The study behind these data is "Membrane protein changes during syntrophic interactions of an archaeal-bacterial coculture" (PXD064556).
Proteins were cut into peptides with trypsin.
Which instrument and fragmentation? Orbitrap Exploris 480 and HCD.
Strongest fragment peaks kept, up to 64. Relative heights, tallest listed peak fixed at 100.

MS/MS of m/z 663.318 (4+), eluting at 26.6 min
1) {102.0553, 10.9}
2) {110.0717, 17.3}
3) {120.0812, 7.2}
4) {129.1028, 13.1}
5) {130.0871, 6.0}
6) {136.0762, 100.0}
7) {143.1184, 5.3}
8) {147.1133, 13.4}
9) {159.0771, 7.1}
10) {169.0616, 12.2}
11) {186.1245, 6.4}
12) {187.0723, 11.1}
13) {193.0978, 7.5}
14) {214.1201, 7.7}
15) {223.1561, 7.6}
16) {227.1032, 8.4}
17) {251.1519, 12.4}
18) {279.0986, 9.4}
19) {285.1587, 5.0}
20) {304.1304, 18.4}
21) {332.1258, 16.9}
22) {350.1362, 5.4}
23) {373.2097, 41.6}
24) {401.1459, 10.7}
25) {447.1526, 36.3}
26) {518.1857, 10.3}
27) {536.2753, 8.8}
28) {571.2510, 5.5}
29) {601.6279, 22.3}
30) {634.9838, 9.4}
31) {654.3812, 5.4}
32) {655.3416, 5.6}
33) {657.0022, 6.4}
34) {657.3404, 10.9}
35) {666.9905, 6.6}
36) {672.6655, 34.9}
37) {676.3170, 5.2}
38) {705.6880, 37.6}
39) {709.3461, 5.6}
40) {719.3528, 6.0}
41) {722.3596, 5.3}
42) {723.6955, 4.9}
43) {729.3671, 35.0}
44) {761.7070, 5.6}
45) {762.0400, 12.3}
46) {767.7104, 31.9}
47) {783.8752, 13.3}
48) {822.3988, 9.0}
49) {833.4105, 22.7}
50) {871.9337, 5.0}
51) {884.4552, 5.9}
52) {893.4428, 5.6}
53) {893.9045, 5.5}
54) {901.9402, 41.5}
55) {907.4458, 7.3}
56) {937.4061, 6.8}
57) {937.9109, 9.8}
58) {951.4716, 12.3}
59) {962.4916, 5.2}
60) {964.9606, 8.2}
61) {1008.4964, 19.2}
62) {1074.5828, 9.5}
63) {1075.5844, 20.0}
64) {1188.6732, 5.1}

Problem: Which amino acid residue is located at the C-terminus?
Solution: K (lysine).

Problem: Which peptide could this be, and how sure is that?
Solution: EGYDAVNVHVEQFDRAHFYPEK
Chance of being right: 0.99

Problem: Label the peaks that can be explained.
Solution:
- 147.11: y1 +K
- 373.21: y3 +PE
- 536.28: y4 +Y
- 719.35: y11++
- 783.88: y12++ +E
- 833.41: y13++ +V
- 901.94: y14++ +H
- 601.63: y14+++
- 951.47: y15++ +V
- 1008.50: y16++ +N
- 672.67: y16+++
- 705.69: y17+++ +V
- 729.37: y18+++ +A
- 767.71: y19+++ +D
- 187.07: b2 +EG
- 350.14: b3 +Y
- 129.10: y1-H2O
- 130.09: y1-NH3
- 169.06: b2-H2O
- 332.13: b3-H2O
- 447.15: b4-H2O
- 518.19: b5-H2O
- 102.06: a1
- 159.08: a2
- 186.12: int. VN-CO
- 214.12: int. VN
- 227.10: int. PE
- 279.10: int. YD
- 285.16: int. AVN
- 110.07: imm(H)
- 120.08: imm(F)
- 136.08: imm(Y)

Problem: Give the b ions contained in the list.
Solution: b2 and b3.

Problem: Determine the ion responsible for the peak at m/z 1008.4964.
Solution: Peak at m/z 1008.4964, assigned y16++: the last 16 residues (NVHVEQFDRAHFYPEK), charge 2+.